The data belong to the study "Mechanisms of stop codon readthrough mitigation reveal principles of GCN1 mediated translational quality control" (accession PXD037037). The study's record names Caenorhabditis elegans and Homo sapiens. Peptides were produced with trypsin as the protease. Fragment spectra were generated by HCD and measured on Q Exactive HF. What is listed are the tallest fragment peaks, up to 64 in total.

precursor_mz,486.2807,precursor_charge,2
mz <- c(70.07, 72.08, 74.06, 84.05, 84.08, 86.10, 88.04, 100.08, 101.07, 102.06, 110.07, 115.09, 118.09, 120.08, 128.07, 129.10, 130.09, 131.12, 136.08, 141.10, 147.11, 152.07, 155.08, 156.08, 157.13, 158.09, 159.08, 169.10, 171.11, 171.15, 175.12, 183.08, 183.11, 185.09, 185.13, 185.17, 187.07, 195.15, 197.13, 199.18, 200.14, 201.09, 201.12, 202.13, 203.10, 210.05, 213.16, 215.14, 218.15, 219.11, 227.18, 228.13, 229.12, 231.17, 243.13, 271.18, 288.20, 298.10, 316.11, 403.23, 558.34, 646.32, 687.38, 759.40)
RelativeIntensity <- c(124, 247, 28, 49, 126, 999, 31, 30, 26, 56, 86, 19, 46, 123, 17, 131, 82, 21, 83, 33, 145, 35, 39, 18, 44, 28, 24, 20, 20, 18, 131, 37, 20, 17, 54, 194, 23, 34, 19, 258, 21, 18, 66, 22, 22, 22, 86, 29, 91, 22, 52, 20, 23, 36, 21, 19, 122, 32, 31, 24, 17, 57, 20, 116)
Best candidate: VILNEDLR
Match confidence: 0.98
Modifications: none | Formula: C42H74N12O14 | Monoisotopic mass: 970.5447 Da | Backbone bonds with an ion: 5 of 7 | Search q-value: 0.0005 | Organism: Caenorhabditis elegans | Order not shown by the fragments: V1-I2, N4-E5
Annotated peaks:
- y1, 175.12
- y2, 288.20
- y3, 403.23
- y5, 646.32
- y6, 759.40
- b2, 213.16
- y1-NH3, 158.09
- y2-NH3, 271.18
- b2-H2O, 195.15
- a2, 185.17
- IL-CO internal, 199.18
- LN-CO internal, 200.14
- DL-CO internal, 201.12
- IL internal, 227.18
- LN internal, 228.13
- DL internal, 229.12
- immonium V, 72.08
- immonium E-H2O, 84.05
- immonium L/I, 86.10
- immonium D, 88.04
- immonium E, 102.06